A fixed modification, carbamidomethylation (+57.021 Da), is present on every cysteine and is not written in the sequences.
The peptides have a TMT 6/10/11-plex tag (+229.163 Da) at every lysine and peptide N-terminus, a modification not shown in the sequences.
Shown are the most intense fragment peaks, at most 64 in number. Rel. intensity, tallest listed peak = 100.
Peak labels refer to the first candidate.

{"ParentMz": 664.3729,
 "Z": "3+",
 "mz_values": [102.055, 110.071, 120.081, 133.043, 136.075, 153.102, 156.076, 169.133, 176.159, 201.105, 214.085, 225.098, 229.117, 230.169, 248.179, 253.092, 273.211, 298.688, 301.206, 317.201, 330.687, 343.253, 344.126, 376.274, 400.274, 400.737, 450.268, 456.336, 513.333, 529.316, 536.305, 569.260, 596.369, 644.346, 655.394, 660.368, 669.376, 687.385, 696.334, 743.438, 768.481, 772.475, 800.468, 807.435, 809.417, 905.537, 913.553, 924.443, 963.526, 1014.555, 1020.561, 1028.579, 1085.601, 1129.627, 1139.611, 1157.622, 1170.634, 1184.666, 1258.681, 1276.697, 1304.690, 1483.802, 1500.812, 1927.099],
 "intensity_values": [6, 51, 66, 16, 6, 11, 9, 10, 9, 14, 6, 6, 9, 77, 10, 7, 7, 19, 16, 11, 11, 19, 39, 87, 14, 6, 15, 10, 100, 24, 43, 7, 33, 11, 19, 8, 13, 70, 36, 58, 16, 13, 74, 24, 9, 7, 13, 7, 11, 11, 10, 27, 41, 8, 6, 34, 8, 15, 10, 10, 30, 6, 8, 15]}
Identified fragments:
376.274 y1
513.333 y2
660.368 y3
330.687 y3^2+
807.435 y4
963.526 y6
301.206 b1
400.274 b2
529.316 b3
687.385 b5
800.468 b6
913.553 b7
1028.579 b8
1085.601 b9
1184.666 b10
596.369 y3-CH4SO
298.688 y3-CH4SO^2+
743.438 y4-CH4SO
1014.555 y7-CH4SO
644.346 y9-NH3^2+
669.376 b5-H2O
273.211 a1
772.475 a6
229.117 internal-VE
102.055 immonium E
110.071 immonium H
120.081 immonium F
230.169 intact tag
Putative peptide: AVETGLLDGVFM(+15.99)HK
ID confidence: firm
PTMs: oxidation on M12
Molecular formula: C84[13C]8H149N19[15N]2O25S
Error: +0.3 ppm
Matched intensity: 65%
Source protein: non-specific serine/threonine protein kinase (NEMVEDRAFT_v1g105673, A7S5T5)
Protein positions: 274-287
Precursor neutral mass: 1990.097 Da

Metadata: Sample source (organism): Nematostella vectensis. Recorded for this sample: material: decellularized mesoglea (extracellular matrix). For digestion, trypsin was used. MS used: Q Exactive.